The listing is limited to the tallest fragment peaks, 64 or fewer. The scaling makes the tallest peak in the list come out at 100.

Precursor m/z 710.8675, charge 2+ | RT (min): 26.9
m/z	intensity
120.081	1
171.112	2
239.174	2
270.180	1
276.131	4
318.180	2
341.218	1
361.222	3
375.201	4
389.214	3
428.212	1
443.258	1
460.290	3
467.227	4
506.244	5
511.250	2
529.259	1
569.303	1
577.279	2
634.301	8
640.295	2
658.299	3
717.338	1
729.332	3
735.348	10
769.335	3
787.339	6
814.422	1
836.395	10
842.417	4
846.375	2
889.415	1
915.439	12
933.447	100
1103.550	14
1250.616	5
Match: VAFGLPTTGATEEK
How sure: 0.99
Calculated mass: 1419.7246 Da
Precursor mass error: -2.9 ppm
Backbone bonds with an ion: 9 of 13
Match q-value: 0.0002
From protein: Mitochondrial phosphate carrier protein (PPAR00522_LOCUS16904, A0A7S0V9K2)
Location: 325-338
Stretches of unproven order: V1-A2, T11-K14
Assigned peaks:
- F immonium, 120.081
- b2, 171.112
- AFG internal, 276.131
- b3, 318.180
- b4, 375.201
- AFGL internal, 389.214
- PTTGA internal, 428.212
- y9^2, 467.227
- y4, 506.244
- PTTGAT internal, 529.259
- y5, 577.279
- y6, 634.301
- y7-18, 717.338
- y7, 735.348
- y8, 836.395
- y9-18, 915.439
- y9, 933.447
- y11, 1103.550
- y12, 1250.616

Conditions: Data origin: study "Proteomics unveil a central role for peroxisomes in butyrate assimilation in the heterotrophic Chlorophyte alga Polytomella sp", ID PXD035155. Species: Polytomella sp. SAG 198.80. Conditions of this sample: strain: SAG 198.80; material: cells; medium: HBP medium with butyrate (1 gC/L); time: exponential growth phase. Protease used: trypsin. The instrument was Q Exactive HF.